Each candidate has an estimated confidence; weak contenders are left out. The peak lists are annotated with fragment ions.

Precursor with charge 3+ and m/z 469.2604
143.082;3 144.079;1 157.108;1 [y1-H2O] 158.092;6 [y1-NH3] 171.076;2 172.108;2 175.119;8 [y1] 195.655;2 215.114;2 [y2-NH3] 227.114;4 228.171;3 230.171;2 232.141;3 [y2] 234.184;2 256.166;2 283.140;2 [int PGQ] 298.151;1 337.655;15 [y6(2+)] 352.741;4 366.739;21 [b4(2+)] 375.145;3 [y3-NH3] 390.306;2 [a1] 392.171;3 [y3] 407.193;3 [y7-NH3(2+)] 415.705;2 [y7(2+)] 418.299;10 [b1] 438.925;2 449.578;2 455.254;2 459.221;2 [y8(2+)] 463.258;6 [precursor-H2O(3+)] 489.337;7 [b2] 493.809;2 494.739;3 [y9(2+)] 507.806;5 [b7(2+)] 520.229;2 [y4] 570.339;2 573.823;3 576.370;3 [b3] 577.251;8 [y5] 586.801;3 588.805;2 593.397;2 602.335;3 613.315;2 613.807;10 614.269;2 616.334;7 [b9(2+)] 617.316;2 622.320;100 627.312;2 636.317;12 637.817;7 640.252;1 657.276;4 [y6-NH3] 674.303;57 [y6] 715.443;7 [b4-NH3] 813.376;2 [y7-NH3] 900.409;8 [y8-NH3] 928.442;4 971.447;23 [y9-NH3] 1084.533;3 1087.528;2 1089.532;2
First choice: [+304.2071]-IASRPGQC[+57.0215]GR (near certain)
Precursor error: +0.9 ppm; Share of listed intensity explained: 52%; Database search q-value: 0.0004; Protein match: Small ribosomal subunit protein eS8 (Rps8, P62242); Position in protein: 175-184; Neutral mass: 1404.759 Da

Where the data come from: The sample derives from Mus musculus. Sample conditions: extract: streptavidin-enriched biotinylated proteins; fraction: fraction 11. The peptides come from proteins digested with trypsin. Acquired with HCD fragmentation.